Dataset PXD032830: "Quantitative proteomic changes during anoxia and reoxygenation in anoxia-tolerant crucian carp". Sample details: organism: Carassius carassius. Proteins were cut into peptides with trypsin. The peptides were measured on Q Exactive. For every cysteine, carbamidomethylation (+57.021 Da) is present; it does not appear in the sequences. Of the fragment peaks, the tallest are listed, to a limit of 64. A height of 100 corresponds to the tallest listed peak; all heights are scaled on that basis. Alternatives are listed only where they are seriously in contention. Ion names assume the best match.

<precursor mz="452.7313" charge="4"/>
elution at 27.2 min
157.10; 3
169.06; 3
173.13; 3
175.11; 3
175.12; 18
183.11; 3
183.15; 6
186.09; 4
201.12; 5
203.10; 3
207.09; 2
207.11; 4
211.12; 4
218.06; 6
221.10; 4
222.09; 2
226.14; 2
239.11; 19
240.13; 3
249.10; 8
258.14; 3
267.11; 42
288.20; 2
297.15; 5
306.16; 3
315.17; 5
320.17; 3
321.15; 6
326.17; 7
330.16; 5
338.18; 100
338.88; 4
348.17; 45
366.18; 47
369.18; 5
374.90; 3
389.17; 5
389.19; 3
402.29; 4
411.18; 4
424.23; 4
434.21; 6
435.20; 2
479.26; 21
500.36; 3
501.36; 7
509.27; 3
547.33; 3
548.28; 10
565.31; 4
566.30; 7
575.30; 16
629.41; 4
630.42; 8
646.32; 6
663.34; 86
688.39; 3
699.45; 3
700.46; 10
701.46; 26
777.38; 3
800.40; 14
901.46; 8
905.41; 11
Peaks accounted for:
mz,ion
175.12,y1
338.18,y2
663.34,y5
800.40,y6
901.46,y7
267.11,b2
366.18,b3
479.26,b4
240.13,b4^2
566.30,b5
320.17,y2-H2O
321.15,y2-NH3
435.20,y3-H2O
646.32,y5-NH3
249.10,b2-H2O
348.17,b3-H2O
548.28,b5-H2O
239.11,a2
157.10,int. GV
173.13,int. IS-CO
183.11,int. IS-H2O
186.09,int. QG
201.12,int. IS
258.14,int. GVT
315.17,int. GGVT
326.17,int. PID
ID: HEVISQGGVTHPIDYR
Probability: 99%
Chemical formula: C79H122N24O25
Intensity explained: 71%
Bond coverage: 9 of 15
Neutral mass: 1806.896 Da
Order not fixed by the main ion series: H1-E2, Q6-V9, P12-D14